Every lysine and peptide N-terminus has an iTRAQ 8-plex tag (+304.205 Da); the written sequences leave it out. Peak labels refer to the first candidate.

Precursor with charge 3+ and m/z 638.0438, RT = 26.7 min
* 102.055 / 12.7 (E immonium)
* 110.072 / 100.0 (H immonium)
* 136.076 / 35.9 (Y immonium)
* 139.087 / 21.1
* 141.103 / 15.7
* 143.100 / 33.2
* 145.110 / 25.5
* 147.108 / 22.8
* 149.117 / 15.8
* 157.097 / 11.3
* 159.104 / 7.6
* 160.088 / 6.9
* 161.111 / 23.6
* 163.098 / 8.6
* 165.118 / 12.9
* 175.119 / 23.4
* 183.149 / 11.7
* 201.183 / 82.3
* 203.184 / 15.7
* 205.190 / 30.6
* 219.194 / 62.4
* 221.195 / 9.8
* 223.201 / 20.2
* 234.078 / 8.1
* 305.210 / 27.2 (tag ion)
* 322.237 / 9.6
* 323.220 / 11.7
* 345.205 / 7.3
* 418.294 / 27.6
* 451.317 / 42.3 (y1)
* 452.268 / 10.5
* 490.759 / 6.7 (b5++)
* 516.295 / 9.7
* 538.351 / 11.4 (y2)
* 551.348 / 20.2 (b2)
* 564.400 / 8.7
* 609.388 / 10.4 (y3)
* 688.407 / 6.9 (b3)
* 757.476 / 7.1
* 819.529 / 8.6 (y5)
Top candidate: FVHYELPLASK - 0.99
Chemical formula: C77[13C]14H142N20[15N]2O22; Species: Acanthochromis polyacanthus; Observed mass: 1911.110 Da; Residues whose order the peaks leave open: F1-V2, Y4-E5, P7-L8

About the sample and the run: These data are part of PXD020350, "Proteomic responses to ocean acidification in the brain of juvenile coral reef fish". Source species: Acanthochromis polyacanthus. The study examines how elevated CO2 (short-term, long-term developmental and inter-generational exposure) affects the brain proteome of 5-week-old juvenile spiny damselfish whose parents were either behaviourally sensitive or tolerant to elevated CO2. Pools of three brains per treatment and parental phenotype were labelled with iTRAQ 8-plex, giving two experiments (two family lines) each mixing four CO2 treatments for two parental phenotypes. The sample: material: whole brain; time: juvenile, 5 weeks old; extract: protein, tryptic peptides, SCX fractionated; mixed channels: control and elevated CO2 (short-term, long-term, inter-generational) for sensitive and tolerant parental phenotypes. The digest was prepared with trypsin. Note that the instrument was Q Exactive HF.